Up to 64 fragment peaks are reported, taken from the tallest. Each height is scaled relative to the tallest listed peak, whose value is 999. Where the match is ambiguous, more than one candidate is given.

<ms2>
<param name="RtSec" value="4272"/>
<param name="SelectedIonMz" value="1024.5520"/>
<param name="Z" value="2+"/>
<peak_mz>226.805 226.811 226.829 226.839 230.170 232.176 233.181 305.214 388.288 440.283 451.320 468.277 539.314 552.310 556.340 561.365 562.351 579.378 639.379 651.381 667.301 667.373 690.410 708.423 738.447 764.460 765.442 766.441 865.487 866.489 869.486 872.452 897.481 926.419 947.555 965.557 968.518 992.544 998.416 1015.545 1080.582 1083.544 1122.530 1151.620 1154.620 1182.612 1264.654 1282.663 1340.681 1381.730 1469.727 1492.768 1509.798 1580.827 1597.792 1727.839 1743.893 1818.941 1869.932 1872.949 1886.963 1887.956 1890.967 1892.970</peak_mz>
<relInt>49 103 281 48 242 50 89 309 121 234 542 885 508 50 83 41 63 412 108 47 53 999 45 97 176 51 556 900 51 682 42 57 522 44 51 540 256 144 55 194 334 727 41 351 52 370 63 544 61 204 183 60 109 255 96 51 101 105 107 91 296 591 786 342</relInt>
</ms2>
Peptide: (tmtpro)-YAQVMADVTGEQK(tmtpro), probability 99%
Molecular formula: C77[13C]14H148N18[15N]4O28S
Error: -0.5 ppm
Share of listed intensity explained: 74%
Bond coverage: 12 of 12
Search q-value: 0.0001
Protein: Citrate synthase (cit, Q6MK98)
Protein positions: 289-301
Organism: Bdellovibrio bacteriovorus
Annotation:
451.32: y1+
579.38: y2+
708.42: y3+
765.44: y4+
866.49: y5+
965.56: y6+
1080.58: y7+
1151.62: y8+
1282.66: y9+
1381.73: y10+
1509.80: y11+
1580.83: y12+
468.28: b1+
539.31: b2+
667.37: b3+
766.44: b4+
897.48: b5+
968.52: b6+
1083.54: b7+
1182.61: b8+
1340.68: b10+
1469.73: b11+
1597.79: b12+
561.37: y2-H2O+
562.35: y2-NH3+
690.41: y3-H2O+
947.56: y6-H2O+
1264.65: y9-H2O+
1492.77: y11-NH3+
440.28: a1+
639.38: a3+
738.45: a4+
869.49: a5+
1154.62: a8+
1015.55: p-H2O++
305.21: whole tag

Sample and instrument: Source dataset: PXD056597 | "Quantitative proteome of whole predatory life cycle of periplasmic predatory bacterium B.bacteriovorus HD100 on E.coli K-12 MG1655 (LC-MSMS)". This one is from Bdellovibrio bacteriovorus HD100. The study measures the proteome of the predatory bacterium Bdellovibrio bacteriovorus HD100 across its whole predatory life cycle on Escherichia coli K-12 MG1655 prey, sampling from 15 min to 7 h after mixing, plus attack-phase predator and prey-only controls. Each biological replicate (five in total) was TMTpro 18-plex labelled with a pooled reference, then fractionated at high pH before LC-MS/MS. Cell pellets boiled in SDS/DTT, SP3 cleanup, trypsin digestion, TMTpro 18-plex labelling with pooled reference, high-pH reversed-phase prefractionation into 9 pools, nano-LC C18 DDA on Orbitrap with HCD. Conditions of this sample: strain: HD100 and K-12 MG1655; material: cell pellet; genotype: wild type; medium: Ca/HEPES buffer. The proteins had been digested by trypsin. Note that the instrument was Orbitrap Fusion Lumos.